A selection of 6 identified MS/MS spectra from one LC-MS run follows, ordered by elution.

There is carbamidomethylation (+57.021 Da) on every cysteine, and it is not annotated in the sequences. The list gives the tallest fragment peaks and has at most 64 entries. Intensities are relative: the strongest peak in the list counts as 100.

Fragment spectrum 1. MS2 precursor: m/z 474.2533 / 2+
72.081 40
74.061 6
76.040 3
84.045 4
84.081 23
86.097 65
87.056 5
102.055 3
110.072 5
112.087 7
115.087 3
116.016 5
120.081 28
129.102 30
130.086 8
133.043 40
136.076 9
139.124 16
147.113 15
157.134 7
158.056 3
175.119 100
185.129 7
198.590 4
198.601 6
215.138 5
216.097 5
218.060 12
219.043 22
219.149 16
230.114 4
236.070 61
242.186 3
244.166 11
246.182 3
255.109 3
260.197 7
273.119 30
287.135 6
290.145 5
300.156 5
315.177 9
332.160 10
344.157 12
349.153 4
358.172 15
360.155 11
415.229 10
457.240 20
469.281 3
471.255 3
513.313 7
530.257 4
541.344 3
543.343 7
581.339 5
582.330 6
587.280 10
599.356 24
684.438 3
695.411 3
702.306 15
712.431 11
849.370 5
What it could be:
#1 LKNTAAICG: high, 95%
Mass error: +1.5 ppm
Fragment annotation:
ion	m/z
y1	76.04
y2	236.07
y3	349.15
b2	242.19
b6	599.36
b7	712.43
y2-H2O	218.06
b6-H2O	581.34
b6-NH3	582.33
b7-NH3	695.41
a7	684.44
internal NTA	287.14
internal NTAA	358.17
internal KNTA	415.23
Imm-T	74.06
Imm-K-NH3	84.08
Imm-L/I	86.10
Imm-N	87.06
Imm-C(cam)	133.04

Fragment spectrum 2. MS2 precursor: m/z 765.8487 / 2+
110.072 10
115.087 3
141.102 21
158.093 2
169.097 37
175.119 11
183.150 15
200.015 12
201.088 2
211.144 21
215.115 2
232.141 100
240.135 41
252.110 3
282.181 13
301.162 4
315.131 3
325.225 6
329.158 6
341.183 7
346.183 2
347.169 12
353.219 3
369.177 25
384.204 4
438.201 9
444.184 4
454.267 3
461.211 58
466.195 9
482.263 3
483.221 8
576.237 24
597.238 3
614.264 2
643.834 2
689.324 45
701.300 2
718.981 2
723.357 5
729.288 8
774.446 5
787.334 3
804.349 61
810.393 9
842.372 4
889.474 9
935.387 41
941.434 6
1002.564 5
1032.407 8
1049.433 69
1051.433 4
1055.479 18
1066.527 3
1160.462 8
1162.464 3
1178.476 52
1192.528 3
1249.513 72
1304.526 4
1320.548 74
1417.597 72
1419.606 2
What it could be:
#1 IPAAENMDIDNN[+0.9840]GR: high, 95%
Mass error: +3.2 ppm
Fragment annotation:
ion	m/z
y1	175.12
y2	232.14
y3	347.17
y4	461.21
y5	576.24
y6	689.32
y7	804.35
y8	935.39
y9	1049.43
y10	1178.48
y11	1249.51
y12	1320.55
y13	1417.60
b2	211.14
b3	282.18
b4	353.22
b5	482.26
b8	842.37
y1-NH3	158.09
y2-NH3	215.12
y3-H2O	329.16
y4-NH3	444.18
y9-NH3	1032.41
y10-H2O	1160.46
a2	183.15
a4	325.23
a5	454.27
internal PA-CO	141.10
internal PA	169.10
internal AE	201.09
internal PAA	240.14
internal AEN	315.13
internal PAAE	369.18
internal PAAEN	483.22
internal PAAENM	614.26

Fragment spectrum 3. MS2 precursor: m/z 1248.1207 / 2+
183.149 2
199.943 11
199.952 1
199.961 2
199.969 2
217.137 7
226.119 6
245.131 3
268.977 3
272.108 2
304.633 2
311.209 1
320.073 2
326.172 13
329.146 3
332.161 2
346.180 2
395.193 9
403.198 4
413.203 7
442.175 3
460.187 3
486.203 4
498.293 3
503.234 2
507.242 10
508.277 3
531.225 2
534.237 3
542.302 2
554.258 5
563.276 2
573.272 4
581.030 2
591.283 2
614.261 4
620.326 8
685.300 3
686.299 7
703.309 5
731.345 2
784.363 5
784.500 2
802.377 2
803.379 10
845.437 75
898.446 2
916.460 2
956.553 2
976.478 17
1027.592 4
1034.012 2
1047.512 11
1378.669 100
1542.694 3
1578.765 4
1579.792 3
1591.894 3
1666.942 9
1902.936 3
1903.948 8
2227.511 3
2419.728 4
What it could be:
#1 MITSSAPLDSIPYAAMPQISSGEK picked at isotope +1: high, 90%
Fragment annotation:
ion	m/z
y5	507.24
y6	620.33
y8	845.44
y9	976.48
y10	1047.51
y13	1378.67
y18	1903.95
b2	245.13
b3	346.18
b6	591.28
b6-H2O	573.27
a2	217.14
internal PQ	226.12
internal PLD	326.17
internal PYA	332.16
internal PYAA	403.20
internal PLDS	413.20
internal PYAAM	534.24

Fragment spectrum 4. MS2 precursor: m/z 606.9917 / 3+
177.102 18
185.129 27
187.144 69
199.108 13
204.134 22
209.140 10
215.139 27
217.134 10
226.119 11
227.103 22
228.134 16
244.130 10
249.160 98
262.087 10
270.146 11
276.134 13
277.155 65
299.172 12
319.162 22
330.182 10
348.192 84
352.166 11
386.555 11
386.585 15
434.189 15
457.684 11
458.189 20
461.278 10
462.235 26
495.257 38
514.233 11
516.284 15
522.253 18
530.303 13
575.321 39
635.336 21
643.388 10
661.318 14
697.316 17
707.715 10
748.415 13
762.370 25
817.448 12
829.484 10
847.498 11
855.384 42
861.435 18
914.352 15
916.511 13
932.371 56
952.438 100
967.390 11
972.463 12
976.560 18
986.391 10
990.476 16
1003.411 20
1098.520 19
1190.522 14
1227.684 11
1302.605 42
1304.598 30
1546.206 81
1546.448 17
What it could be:
#1 TLPFGTLVEVTNLDN[+0.9840]GK: very high, 99%
Mass error: +6.7 ppm
Fragment annotation:
ion	m/z
y2	204.13
y3	319.16
y4	434.19
y6	661.32
y7	762.37
y8	861.44
y9	990.48
b2	215.14
b5	516.28
b8	829.48
y9-H2O	972.46
a2	187.14

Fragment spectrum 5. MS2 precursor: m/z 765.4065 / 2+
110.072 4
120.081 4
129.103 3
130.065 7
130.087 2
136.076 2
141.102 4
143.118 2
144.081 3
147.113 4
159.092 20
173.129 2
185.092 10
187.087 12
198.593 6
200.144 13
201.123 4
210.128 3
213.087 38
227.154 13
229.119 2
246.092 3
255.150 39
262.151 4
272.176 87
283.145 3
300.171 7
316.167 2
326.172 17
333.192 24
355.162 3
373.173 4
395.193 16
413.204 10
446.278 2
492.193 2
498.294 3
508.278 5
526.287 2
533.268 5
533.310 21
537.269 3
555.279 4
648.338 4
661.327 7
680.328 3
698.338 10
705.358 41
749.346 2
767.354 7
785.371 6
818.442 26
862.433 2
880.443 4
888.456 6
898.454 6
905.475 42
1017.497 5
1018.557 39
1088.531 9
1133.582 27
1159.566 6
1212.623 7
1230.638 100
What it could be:
#1 WIPDLSIGDSIWK: very high, 99%
Mass error: +3.8 ppm
Fragment annotation:
ion	m/z
y1	147.11
y2	333.19
y3	446.28
y4	533.31
y5	648.34
y6	705.36
y7	818.44
y8	905.48
y9	1018.56
y10	1133.58
y11	1230.64
b2	300.17
y1-H2O	129.10
y1-NH3	130.09
y2-NH3	316.17
y8-NH3	888.46
y11-H2O	1212.62
a2	272.18
internal LS-CO	173.13
internal PD-CO	185.09
internal LS	201.12
internal PD	213.09
internal DL	229.12
internal IPD	326.17
internal SIGD	373.17
internal PDLS	413.20
internal PDLSI	526.29
Imm-W	159.09

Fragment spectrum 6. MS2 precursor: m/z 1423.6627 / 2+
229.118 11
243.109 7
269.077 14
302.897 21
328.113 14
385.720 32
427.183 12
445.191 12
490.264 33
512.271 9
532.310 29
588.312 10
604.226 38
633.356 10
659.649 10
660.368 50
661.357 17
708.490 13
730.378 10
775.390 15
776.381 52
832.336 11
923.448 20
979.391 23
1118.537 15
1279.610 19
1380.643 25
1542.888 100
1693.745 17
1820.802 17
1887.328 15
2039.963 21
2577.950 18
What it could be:
#1 LDESLCSPFTGMQVNELFDEGLSQK picked at isotope +2: high, 90%
Fragment annotation:
ion	m/z
y5	532.31
y6	661.36
y7	776.38
y8	923.45
y11	1279.61
y18	2039.96
b2	229.12
b4	445.19
b4-H2O	427.18

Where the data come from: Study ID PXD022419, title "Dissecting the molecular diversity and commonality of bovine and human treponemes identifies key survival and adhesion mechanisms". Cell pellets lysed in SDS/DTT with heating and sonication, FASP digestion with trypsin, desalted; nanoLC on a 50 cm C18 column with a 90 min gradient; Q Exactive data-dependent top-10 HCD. Sample details: organism: Treponema phagedenis; material: cell pellet. Protease used: trypsin. Which instrument? Q Exactive.